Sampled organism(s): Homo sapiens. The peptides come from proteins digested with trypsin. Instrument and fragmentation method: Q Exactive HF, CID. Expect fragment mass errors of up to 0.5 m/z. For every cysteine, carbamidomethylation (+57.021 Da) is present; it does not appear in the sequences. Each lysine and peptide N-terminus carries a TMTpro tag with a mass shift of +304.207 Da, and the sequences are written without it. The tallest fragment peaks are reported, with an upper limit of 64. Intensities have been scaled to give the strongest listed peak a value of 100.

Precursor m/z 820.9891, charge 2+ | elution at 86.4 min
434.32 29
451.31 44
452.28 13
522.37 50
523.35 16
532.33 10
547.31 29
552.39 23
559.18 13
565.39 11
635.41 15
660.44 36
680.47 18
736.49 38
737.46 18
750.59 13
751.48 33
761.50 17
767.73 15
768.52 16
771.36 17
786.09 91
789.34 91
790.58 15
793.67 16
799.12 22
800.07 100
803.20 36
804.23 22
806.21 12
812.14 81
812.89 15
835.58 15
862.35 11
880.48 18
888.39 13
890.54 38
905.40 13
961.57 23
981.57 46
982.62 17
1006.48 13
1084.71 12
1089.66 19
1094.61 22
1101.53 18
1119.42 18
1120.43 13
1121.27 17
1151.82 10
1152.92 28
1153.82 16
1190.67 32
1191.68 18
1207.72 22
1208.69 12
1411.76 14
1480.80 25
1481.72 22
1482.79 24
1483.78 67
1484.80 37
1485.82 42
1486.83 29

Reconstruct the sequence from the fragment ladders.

The precursor sits at m/z 820.9891 with charge 2+, so the neutral mass is 1639.964 Da.

y-ion series, C-terminus onward, starting at 19.018 (water plus a proton):
y1 451.31: +432.29 = K(+304.21)
y2 552.39: +101.08 = T
y3 680.47: +128.08 = Q
y4 751.48: +71.01 = A
y5 880.48: +129.00 = E
y6 981.57: +101.09 = T
y7 1094.61: +113.04 = L/I
y8 1207.72: +113.11 = L/I
Remainder from the last y ion to MH+: 433.25 = E with the terminal +304.21

b series | from N-terminus | start H+ (1.007):
b2 547.31: +546.30 = a gap (could be E + L/I, or N + Q, after taking off the terminal +304.21, in either order)
b3 660.44: +113.13 = L/I
b4 761.50: +101.06 = T
b5 890.54: +129.04 = E
b6 961.57: +71.03 = A
b7 1089.66: +128.09 = Q
b8 1190.67: +101.01 = T
Step from the final b ion to the whole peptide (MH+ - H2O): 432.29 = K(+304.21)

The peptide matched here is ELITEAQTK; its mass is calculated as 1639.964 Da. These steps cannot tell L from I.

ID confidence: 0.99
Peaks accounted for: 434.32 b1 or y1-NH3 | 451.31 y1 | 452.28 y1 13C | 547.31 b2 | 552.39 y2 | 660.44 b3 | 680.47 y3 | 751.48 y4 | 761.50 b4 | 812.14 parent-H2O^2 | 880.48 y5 | 890.54 b5 | 961.57 b6 | 981.57 y6 | 982.62 y6 13C | 1089.66 b7 | 1094.61 y7 | 1190.67 b8 | 1191.68 b8 13C | 1207.72 y8 | 1208.69 y8 13C